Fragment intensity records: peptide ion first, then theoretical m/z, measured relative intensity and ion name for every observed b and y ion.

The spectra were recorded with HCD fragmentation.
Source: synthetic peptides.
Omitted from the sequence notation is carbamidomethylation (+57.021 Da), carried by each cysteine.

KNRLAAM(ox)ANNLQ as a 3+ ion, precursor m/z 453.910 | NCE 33
147.076	999	y1
260.160	70	y2
327.706	40	b6^2
399.246	30	b3
401.224	150	b7^2
436.742	150	b8^2
493.764	270	b9^2
512.330	20	b4
550.785	669	b10^2
583.367	60	b5
607.327	80	b11^2
654.405	60	b6
801.440	40	b7
872.477	30	b8
986.520	20	b9
1100.563	20	b10

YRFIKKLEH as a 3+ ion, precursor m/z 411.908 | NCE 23
156.077	709	y1
263.653	420	y4^2
285.119	90	y2
320.172	50	b2
327.700	150	y5^2
354.713	40	b5^2
398.203	430	y3
418.761	450	b6^2
467.240	190	b3
475.303	130	b7^2
526.298	669	y4
539.824	999	b8^2
580.324	639	b4
654.393	130	y5
708.419	529	b5

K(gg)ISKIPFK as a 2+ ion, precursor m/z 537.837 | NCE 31
147.113	290	y1
294.181	190	y2
356.229	150	b2
391.234	999	y3
443.261	80	b3
464.784	30	b7^2
504.318	100	y4
571.356	110	b4
632.413	50	y5
684.440	509	b5
719.445	649	y6
781.493	40	b6
832.529	130	y7
928.561	170	b7

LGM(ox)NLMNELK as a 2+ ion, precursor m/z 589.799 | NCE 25
147.113	290	y1
171.113	120	b2
260.197	310	y2
318.148	220	b3
389.239	110	y3
432.191	170	b4
503.282	410	y4
504.746	629	y8^2
533.257	310	y9^2
545.275	160	b5
634.323	999	y5
676.316	80	b6
747.407	330	y6
790.359	30	b7
861.450	659	y7
919.401	90	b8
1008.485	160	y8
1032.485	80	b9
1065.507	480	y9

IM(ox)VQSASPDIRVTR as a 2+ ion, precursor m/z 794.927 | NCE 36
175.119	577	y1
261.127	535	b2
360.195	211	b3
375.235	183	y3
428.754	84	y7^2
551.304	70	y10^2
615.333	155	y11^2
644.420	999	y5
664.868	338	y12^2
856.500	84	y7
943.532	98	y8
1014.569	155	y9
1101.601	169	y10
1229.660	70	y11

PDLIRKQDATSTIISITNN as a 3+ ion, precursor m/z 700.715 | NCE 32
133.061	829	y1
213.087	290	b2
247.104	519	y2
326.171	300	b3
348.151	290	y3
439.255	190	b4
461.235	20	y4
483.772	110	b8^2
519.291	150	b9^2
548.267	30	y5
569.814	100	b10^2
595.356	70	b5
613.330	130	b11^2
661.352	70	y6
663.854	629	b12^2
720.396	999	b13^2
723.451	30	b6
776.938	370	b14^2
820.454	420	b15^2
876.996	40	b16^2
966.537	160	b8
1138.621	60	b10
1439.785	50	b13
1552.869	30	b14